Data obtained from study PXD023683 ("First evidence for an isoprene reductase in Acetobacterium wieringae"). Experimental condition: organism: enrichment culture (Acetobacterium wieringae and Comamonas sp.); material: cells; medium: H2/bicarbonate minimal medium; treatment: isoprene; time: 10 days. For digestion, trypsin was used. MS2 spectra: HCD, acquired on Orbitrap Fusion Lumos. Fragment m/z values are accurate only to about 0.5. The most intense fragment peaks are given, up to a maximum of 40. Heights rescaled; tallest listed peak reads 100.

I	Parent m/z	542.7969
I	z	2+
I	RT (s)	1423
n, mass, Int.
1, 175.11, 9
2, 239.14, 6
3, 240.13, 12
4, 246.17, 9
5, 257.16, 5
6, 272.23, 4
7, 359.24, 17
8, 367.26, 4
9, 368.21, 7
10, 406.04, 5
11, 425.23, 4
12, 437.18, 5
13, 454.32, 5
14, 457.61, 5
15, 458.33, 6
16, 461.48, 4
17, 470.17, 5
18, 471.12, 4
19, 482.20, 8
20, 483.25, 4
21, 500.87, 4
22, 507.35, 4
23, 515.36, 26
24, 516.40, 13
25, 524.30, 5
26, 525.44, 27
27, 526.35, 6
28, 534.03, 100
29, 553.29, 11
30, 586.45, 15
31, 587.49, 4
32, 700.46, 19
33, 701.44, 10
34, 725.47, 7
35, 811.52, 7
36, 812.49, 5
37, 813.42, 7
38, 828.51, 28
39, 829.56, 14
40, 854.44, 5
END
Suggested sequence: QQQNAGVIAR
Probability correct: 99%
Calculated monoisotopic mass: 1083.5785 Da | Error: +0.7 ppm | Share of listed intensity explained: 69% | Bond coverage: 8 of 9 | Observed mass: 1083.579 Da | Residues whose order the peaks leave open: none
Identified fragments: 534.03 is parent-H2O^2, 828.51 is y8, 515.36 is y5, 700.46 is y7, 359.24 is y3, 586.45 is y6, 829.56 is y8 iso1, 240.13 is b2-NH3, 553.29 is b5-NH3, 701.44 is y7 iso1, 175.11 is y1, 246.17 is y2, 482.20 is b4-NH3, 368.21 is b3-NH3, 458.33 is y4, 239.14 is b2-H2O, 257.16 is b2, 367.26 is b3-H2O, 587.49 is y6 iso1